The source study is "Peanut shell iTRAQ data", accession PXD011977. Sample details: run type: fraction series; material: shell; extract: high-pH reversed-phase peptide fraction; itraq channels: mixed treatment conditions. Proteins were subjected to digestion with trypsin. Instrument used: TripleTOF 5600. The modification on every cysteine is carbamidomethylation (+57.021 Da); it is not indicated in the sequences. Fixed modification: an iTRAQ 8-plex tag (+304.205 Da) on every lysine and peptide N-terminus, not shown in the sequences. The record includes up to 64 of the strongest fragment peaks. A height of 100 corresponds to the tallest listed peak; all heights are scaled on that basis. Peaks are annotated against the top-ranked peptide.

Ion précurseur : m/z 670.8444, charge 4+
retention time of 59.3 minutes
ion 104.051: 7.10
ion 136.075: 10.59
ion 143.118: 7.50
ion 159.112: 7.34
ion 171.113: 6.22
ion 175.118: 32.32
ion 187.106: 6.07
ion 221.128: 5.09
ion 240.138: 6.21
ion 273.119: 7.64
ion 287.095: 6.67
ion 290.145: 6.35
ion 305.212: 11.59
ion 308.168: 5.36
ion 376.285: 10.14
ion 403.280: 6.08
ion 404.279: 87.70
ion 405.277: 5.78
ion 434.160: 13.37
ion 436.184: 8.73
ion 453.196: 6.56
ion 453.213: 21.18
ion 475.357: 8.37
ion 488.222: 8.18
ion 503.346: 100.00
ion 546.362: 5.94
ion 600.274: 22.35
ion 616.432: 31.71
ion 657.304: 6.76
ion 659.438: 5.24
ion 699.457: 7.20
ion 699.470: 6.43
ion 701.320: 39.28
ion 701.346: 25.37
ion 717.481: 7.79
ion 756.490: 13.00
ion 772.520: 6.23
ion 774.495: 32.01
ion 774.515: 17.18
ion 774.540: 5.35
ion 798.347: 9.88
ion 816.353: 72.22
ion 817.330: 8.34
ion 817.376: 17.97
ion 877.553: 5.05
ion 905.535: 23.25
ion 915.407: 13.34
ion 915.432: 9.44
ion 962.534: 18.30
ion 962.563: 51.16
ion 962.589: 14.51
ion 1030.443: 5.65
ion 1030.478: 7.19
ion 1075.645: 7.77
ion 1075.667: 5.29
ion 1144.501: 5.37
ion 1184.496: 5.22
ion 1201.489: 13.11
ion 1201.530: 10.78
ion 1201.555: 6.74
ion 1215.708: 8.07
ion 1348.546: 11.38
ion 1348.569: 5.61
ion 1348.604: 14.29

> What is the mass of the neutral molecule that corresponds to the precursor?
Take the m/z, subtract 1.00728, multiply what remains by 4, and you get 2679.348 Da.

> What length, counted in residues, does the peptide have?
22 residues.

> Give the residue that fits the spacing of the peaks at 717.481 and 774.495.
For a gap of 57.014, the match is glycine (G), with residue mass 57.021.

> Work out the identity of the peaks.
175.118: y1 +R | 290.145: y2 +D | 453.213: y3 +Y | 600.274: y4 +F | 701.320: y5 +T | 816.353: y6 +D | 915.432: y7 +V | 1030.443: y8 +D | 1144.501: y9 +N | 1348.569: y11 +FG | 404.279: b1 +V | 503.346: b2 +V | 616.432: b3 +I | 717.481: b4 +T | 774.495: b5 +G | 905.535: b6 +M | 962.563: b7 +G | 1075.645: b8 +L | 273.119: y2-NH3 | 436.184: y3-NH3 | 798.347: y6-H2O | 1184.496: y10-NH3 | 699.470: b4-H2O | 756.490: b5-H2O | 1215.708: b10-H2O | 376.285: a1 | 475.357: a2 | 143.118: internal GL-CO | 159.112: internal SV-CO | 171.113: internal GL | 187.106: internal SV | 104.051: M immonium | 136.075: Y immonium | 305.212: cleaved tag

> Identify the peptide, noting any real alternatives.
VVITGMGLASVFGNDVDTFYDR 99%

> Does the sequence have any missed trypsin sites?
No missed sites.